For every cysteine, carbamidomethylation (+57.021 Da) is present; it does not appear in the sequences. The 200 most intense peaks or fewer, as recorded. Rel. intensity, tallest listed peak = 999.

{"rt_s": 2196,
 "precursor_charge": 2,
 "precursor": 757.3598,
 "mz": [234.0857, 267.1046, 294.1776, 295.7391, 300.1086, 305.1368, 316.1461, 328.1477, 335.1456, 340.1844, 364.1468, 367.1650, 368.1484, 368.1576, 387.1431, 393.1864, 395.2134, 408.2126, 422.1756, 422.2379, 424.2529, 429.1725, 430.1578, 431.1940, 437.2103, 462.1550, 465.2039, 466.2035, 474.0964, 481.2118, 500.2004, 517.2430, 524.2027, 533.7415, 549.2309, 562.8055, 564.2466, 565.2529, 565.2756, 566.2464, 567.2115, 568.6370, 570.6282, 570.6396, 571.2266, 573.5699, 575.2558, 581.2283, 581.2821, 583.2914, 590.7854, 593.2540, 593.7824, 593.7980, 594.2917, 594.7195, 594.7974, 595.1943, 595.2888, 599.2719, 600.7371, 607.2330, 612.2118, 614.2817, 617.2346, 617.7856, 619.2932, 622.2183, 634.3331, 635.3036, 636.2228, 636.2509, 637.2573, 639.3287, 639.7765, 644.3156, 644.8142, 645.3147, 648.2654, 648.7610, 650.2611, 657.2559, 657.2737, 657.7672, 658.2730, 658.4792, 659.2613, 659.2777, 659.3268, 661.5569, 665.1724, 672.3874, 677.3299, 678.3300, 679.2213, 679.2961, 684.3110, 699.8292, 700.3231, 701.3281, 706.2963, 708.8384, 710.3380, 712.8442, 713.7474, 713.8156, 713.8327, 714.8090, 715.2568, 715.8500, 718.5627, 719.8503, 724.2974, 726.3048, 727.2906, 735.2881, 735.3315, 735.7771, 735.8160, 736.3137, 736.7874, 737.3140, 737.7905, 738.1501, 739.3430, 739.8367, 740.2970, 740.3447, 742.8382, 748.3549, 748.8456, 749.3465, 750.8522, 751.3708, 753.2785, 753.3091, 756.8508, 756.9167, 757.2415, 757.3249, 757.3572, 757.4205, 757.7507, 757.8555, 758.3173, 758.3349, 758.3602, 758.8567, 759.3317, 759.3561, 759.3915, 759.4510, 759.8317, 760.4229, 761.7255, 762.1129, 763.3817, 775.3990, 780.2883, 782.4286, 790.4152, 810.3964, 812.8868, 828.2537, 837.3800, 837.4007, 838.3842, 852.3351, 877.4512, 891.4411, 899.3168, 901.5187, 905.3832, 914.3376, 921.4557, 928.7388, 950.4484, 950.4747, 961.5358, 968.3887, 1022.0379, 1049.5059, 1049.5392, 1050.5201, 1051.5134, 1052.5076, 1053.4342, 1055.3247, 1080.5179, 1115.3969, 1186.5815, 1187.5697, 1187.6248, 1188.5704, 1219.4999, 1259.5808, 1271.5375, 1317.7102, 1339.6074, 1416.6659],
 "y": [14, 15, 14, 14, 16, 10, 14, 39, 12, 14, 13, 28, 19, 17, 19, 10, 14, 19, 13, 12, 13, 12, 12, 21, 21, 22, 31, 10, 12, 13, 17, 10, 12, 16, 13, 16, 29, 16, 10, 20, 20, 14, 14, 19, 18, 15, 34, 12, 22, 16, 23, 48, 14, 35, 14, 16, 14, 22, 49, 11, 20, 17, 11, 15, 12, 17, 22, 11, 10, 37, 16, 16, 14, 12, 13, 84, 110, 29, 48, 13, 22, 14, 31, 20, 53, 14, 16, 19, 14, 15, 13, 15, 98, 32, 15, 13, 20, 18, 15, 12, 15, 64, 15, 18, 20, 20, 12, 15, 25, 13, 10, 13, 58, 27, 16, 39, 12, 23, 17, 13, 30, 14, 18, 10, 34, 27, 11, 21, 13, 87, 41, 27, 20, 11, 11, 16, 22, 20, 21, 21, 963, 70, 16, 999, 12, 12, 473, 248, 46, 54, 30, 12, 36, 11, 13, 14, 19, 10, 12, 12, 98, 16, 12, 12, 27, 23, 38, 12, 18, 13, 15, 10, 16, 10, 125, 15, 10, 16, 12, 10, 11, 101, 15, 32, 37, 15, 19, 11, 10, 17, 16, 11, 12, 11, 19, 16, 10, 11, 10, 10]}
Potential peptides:
1) PETHQMLLQTCR | 99%
PTMs: only the fixed ones
Formula: C62H104N20O20S2
Calculated mass: 1512.7177 Da
Precursor error: -8.4 ppm
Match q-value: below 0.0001
Neutral mass: 1512.705 Da
Identified fragments: 328.15 [b3], 335.15 [y2], 437.21 [a4], 465.20 [b4], 466.20 [b4 13C], 564.25 [y4], 565.25 [y4 13C], 575.26 [b5-H2O], 581.28 [b10-H2O++], 593.25 [b5], 593.80 [y9++], 635.30 [y10-H2O++], 644.32 [y10++], 644.81 [y10++ 13C], 645.31 [y10++ 13C2], 659.33 [y5-H2O], 677.33 [y5], 678.33 [y5 13C], 699.83 [y11-H2O++], 706.30 [b6-H2O], 708.84 [y11++], 724.30 [b6], 748.35 [precursor-H2O++], 748.85 [precursor-NH3++], 749.35 [precursor-NH3++ 13C], 757.36 [precursor++], 757.86 [precursor++ 13C], 758.36 [precursor++ 13C2], 758.86 [precursor++ 13C3], 790.42 [y6], 837.40 [b7], 921.46 [y7], 950.47 [b8], 1049.54 [y8], 1186.58 [y9], 1339.61 [b11], 1416.67 [y11]

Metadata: Conditions of this sample: organism: Macaca fascicularis; material: sperm. The protease here was trypsin. MS used: timsTOF Pro.